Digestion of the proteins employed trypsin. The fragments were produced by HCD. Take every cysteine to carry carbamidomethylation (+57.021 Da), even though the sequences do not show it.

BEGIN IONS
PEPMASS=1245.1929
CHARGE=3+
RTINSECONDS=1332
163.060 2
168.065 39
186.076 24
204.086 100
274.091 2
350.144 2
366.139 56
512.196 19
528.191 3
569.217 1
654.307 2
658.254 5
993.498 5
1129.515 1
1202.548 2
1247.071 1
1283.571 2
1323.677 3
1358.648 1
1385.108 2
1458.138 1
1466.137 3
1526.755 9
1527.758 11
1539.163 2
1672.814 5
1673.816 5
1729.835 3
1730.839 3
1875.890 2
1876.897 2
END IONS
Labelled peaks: no ion series assigned
Peptide call: no confident match